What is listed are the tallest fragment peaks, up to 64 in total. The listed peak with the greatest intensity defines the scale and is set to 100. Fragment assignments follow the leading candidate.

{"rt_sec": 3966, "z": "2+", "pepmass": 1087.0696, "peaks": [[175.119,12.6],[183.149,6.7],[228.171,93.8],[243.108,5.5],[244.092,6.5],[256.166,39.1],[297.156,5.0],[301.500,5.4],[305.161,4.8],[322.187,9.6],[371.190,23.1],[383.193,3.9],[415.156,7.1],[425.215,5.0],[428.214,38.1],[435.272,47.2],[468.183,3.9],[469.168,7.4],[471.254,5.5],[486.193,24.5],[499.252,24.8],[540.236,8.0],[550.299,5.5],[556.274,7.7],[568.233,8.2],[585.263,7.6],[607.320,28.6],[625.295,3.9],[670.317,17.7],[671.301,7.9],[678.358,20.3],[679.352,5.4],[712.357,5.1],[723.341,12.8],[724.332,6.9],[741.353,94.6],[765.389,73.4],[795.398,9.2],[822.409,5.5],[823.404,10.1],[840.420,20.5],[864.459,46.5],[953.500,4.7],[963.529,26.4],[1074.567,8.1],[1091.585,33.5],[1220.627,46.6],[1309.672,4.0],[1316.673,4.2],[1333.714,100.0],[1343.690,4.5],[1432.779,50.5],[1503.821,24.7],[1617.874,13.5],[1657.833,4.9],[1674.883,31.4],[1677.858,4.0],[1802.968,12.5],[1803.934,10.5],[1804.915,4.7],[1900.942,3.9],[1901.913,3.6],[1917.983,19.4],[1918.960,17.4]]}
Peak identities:
175.119,y1
322.187,y2
435.272,y3
550.299,y4
607.320,y5
678.358,y6
765.389,y7
864.459,y8
963.529,y9
1091.585,y10
1220.627,y11
1333.714,y12
1432.779,y13
1503.821,y14
1617.874,y15
1674.883,y16
1917.983,y19
256.166,b2
371.190,b3
428.214,b4
499.252,b5
556.274,b6
670.317,b7
741.353,b8
840.420,b9
953.500,b10
1309.672,b13
305.161,y2-NH3
1074.567,y10-NH3
1900.942,y19-NH3
723.341,b8-H2O
724.332,b8-NH3
822.409,b9-H2O
228.171,a2
471.254,a5
243.108,internal-AGN
244.092,internal-DGA
Likeliest peptide: [Carbamidomethyl]-VVDGAGNAVLEQVVSAGDIFR (35%)
Observed mass: 2172.125 Da

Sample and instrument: Derived from Streptomyces peucetius subsp. caesius. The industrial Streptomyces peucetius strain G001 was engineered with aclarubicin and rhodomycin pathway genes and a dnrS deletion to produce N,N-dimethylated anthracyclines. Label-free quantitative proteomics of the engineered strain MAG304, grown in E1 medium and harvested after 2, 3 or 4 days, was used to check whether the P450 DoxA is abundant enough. Digestion was done with trypsin. Fragmentation was carried out by HCD, with Q Exactive HF as the instrument.